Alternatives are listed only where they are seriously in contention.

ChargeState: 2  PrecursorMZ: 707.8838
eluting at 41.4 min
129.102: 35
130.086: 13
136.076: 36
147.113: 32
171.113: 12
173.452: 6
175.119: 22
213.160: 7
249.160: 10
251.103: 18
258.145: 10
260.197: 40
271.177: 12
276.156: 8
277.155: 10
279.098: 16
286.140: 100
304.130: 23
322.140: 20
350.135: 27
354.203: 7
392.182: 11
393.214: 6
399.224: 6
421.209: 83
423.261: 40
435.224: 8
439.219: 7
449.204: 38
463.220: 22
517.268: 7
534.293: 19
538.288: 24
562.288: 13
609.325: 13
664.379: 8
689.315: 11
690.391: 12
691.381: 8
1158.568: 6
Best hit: KKQELVSYYEK
Chance of being right: 99%
PTMs: none | Elemental formula: C65H103N15O20 | Error: +1.9 ppm | Share of listed intensity explained: 30% | Backbone bonds with an ion: 5 of 10 | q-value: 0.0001 | Protein: DegT/DnrJ/EryC1/StrS aminotransferase family protein (HMPREF0397_1958, D5RFH3) | Position in protein: 289-299 | Taxon: Fusobacterium nucleatum | Observed mass: 1413.753 Da
Labelled peaks: y3-H2O 421.209 | immonium Y 136.076 | y1-H2O 129.102 | y1 147.113 | y1-NH3 130.086 | y5 689.315 | y2-H2O 258.145 | y2 276.156 | y3 439.219 | y9 1158.568

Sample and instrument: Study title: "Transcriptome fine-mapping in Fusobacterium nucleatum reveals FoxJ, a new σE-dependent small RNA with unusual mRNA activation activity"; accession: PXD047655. Organism of origin: Fusobacterium nucleatum subsp. nucleatum ATCC 23726. Recorded for this sample: strain: ATCC 23726; material: cells; genome: NZ_CP028109.1. The digesting enzyme was trypsin. Acquisition: HCD on Orbitrap Fusion.